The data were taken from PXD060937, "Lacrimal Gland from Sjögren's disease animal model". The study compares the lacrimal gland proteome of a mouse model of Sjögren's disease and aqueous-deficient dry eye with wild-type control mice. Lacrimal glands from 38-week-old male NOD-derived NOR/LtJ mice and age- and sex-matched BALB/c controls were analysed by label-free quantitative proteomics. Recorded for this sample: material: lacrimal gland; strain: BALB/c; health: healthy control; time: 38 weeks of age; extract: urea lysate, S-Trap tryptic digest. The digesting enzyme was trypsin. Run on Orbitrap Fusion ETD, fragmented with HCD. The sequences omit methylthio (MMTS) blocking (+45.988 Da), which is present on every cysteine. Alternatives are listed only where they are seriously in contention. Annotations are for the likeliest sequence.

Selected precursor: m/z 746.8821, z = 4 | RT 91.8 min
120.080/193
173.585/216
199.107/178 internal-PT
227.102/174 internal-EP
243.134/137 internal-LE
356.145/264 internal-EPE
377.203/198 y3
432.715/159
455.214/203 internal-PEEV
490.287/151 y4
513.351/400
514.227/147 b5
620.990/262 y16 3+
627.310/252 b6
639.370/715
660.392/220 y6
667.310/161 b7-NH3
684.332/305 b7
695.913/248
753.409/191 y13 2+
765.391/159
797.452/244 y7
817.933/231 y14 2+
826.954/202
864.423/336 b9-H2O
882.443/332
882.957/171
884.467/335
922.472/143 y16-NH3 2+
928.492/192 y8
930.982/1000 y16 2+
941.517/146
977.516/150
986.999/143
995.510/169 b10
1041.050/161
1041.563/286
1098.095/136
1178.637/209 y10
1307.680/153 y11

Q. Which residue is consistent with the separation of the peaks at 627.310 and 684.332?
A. The interval measures 57.022 and matches glycine (G), residue mass 57.021.

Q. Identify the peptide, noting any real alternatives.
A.
1) NPSTNLGPTLEPEEVVEHLMHGILTEK [98%]

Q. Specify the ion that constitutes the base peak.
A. The annotation at m/z 930.982 is y16 2+, which stands for the last 16 residues (PEEVVEHLMHGILTEK), charge 2+.

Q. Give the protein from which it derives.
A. Estradiol 17-beta-dehydrogenase 11 (Hsd17b11, Q9EQ06), residues 228 to 254.

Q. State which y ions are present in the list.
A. y3, y4, y6, y7, y8, y10, y11, y13, y14 and y16.

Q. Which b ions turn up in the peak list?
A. b5, b6, b7 and b10.